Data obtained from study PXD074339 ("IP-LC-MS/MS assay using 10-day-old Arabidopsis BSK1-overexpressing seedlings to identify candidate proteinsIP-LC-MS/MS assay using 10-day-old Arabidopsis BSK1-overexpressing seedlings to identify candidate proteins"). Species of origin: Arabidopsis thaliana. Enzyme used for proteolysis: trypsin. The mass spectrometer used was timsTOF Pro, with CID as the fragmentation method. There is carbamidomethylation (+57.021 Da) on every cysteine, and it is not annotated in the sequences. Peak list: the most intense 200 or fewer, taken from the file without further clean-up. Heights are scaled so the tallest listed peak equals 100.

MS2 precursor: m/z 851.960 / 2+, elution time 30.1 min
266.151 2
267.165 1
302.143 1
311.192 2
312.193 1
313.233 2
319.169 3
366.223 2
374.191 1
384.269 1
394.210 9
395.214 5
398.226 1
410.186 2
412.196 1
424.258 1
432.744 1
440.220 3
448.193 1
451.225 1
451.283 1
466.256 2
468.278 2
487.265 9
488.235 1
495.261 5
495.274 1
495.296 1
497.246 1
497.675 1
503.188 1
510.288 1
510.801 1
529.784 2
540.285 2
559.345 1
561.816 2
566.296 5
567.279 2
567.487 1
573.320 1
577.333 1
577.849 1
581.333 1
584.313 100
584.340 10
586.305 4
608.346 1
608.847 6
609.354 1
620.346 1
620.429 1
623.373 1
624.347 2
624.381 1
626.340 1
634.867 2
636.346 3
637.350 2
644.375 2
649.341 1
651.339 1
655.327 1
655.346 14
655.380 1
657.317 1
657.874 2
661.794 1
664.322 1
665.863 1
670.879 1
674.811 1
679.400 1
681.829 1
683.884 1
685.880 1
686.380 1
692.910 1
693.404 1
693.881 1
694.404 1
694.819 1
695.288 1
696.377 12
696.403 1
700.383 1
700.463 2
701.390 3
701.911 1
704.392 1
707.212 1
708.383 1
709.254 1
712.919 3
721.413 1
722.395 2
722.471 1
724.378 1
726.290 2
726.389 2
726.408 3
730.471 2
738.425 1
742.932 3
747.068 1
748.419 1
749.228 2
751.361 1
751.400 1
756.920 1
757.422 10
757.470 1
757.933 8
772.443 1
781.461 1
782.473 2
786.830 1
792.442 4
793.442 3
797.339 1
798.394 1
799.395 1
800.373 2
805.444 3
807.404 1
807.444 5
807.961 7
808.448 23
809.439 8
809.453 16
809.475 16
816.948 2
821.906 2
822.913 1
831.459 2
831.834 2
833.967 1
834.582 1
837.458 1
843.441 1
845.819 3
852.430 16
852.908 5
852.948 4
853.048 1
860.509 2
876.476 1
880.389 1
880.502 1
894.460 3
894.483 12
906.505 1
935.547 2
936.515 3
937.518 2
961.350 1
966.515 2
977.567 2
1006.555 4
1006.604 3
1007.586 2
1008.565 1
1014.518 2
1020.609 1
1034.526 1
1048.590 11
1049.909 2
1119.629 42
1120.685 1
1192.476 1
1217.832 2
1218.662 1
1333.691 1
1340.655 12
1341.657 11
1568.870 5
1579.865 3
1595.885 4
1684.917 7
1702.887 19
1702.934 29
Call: LAKGPGGDIPAAAPPAQTA
Reliability: 90%
PTMs: none
Monoisotopic mass: 1701.9050 Da
Explained intensity: 44%
Bonds covered: 12 of 18
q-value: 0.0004
Source protein: Large ribosomal subunit protein eL19y (RPL19C, P49693)
Protein positions: 181-199
Species: Arabidopsis thaliana
Measured neutral mass: 1701.905 Da
Order not shown by the fragments: L1-K3, P5-D8, P15-A16
Marked peaks:
mz,ion
584.31,y6
1119.63,b13
1702.93,precursor
809.48,b9
655.35,y7
696.38,b8
1048.59,b12
487.27,y5
608.85,b14²⁺
566.30,y6-H2O
495.26,internal-PPAQT
807.44,b18²⁺
792.44,b9-NH3
1595.89,b18-H2O
319.17,y3
894.46,y10
793.44,b9-NH3 isotope
440.22,internal-PGGDI
977.57,b11
313.23,b3
266.15,internal-APP
726.39,y8
567.28,y6-NH3
1333.69,y15
302.14,y3-NH3
609.35,b14²⁺ isotope
751.40,y17-NH3²⁺
781.46,a9
876.48,y10-H2O
708.38,y8-H2O
683.88,b16-H2O²⁺
748.42,b17-NH3²⁺
756.92,b17²⁺
906.51,b10
843.44,precursor-NH3²⁺